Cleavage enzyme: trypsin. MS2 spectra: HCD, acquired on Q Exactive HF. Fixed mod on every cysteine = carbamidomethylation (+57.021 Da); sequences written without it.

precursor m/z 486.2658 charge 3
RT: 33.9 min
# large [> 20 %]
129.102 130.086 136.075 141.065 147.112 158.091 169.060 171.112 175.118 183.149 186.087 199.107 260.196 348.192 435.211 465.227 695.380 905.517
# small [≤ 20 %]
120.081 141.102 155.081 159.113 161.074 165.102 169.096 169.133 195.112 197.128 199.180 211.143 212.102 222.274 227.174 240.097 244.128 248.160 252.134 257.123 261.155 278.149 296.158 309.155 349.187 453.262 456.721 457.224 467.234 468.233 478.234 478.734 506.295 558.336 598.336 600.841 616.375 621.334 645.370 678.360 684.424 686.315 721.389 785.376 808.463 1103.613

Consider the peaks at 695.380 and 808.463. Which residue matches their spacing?
Measured gap 113.083 versus residue mass 113.084: a match to leucine or isoleucine (L/I).

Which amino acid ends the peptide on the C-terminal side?
K, that is, lysine.

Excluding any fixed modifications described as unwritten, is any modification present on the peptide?
No, none.

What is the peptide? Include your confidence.
ANAPPTPLPLHSNK (confident, 99%)

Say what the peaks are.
{"y1": 147.11, "y2": 261.16, "y6": 695.38, "y7": 808.46, "y8": 905.52, "y8²⁺": 453.26, "y10": 1103.61, "y11²⁺": 600.84, "b2": 186.09, "b3": 257.12, "y1-H2O": 129.10, "y1-NH3": 130.09, "y2-NH3": 244.13, "y4-H2O": 467.23, "y6-NH3": 678.36, "b2-NH3": 169.06, "b3-NH3": 240.10, "a2": 158.09, "internal-PPT-H2O": 278.15, "internal-PPT": 296.16, "internal-PPTPL": 506.30, "internal-PLPLH": 558.34, "internal-PLPLHS": 645.37}